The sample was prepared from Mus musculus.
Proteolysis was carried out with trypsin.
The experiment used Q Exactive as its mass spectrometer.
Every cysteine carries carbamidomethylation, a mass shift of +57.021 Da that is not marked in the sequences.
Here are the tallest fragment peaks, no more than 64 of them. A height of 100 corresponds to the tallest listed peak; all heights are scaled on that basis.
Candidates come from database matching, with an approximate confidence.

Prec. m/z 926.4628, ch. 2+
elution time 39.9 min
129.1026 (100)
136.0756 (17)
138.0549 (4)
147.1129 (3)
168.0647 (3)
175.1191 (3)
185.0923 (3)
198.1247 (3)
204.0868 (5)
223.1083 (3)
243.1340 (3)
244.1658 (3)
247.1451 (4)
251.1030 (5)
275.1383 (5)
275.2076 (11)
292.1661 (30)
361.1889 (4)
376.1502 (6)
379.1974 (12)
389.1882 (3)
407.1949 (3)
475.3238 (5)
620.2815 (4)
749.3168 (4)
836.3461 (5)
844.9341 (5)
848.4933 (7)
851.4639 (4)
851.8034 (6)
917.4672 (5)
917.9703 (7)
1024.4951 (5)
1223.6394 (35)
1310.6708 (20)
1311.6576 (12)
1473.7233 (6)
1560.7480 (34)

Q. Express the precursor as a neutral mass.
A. Mass (neutral) 1850.911 Da, computed as (m/z − 1.00728) × 2.

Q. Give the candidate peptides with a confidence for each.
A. YKSYSPYDMLESIKK (almost certain)

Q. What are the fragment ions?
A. 147.1129 is y1, 275.2076 is y2, 475.3238 is y4, 848.4933 is y7, 1223.6394 is y10, 1310.6708 is y11, 1473.7233 is y12, 1560.7480 is y13, 844.9341 is y14^2, 292.1661 is b2, 379.1974 is b3, 129.1026 is y1-H2O, 275.1383 is b2-NH3, 361.1889 is b3-H2O, 917.4672 is precursor-H2O^2, 185.0923 is SP internal, 223.1083 is SY-CO internal, 243.1340 is LE internal, 251.1030 is SY internal, 376.1502 is PYD internal, 749.3168 is PYDMLE internal, 136.0756 is Imm-Y, 917.9703 is precursor-H2O^2 M+1